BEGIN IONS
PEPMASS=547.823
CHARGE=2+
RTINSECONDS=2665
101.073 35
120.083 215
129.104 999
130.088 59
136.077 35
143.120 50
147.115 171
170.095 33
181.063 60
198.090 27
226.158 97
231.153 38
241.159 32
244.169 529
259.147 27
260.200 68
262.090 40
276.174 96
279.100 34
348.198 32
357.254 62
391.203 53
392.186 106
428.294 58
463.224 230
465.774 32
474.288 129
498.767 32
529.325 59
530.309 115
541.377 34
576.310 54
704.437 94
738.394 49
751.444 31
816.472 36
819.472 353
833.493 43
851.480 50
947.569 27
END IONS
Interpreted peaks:
- y1 +K, 147.115
- y2 +P, 244.169
- y3 +L, 357.254
- y4 +A, 428.294
- y5 +I, 541.377
- y6 +Y, 704.437
- y7 +D, 819.472
- y8 +K, 947.569
- y8++, 474.288
- b2 +FK, 276.174
- b3 +D, 391.203
- b6 +YIA, 738.394
- b7 +L, 851.480
- y1-H2O, 129.104
- y1-NH3, 130.088
- y2-H2O, 226.158
- y8-NH3++, 465.774
- b2-NH3, 259.147
- DY internal, 279.100
- YIA internal, 348.198
- DYI internal, 392.186
- DYIA internal, 463.224
- imm. F, 120.083
- imm. Y, 136.077
Interpretation: FKDYIALPK
Confidence: very strong
Modifications: none
Calculated monoisotopic mass: 1093.6172 Da
Explained intensity: 83%
Stretches of unproven order: none

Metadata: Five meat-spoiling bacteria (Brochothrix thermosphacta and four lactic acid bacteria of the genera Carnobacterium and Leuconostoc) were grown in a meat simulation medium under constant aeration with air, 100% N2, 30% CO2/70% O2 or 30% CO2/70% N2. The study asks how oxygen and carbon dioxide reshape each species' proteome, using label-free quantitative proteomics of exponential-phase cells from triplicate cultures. Sample conditions: material: bacterial cells; medium: meat simulation medium; time: exponential growth phase. The protease used was trypsin. Measured on Q Exactive HF-X (HCD).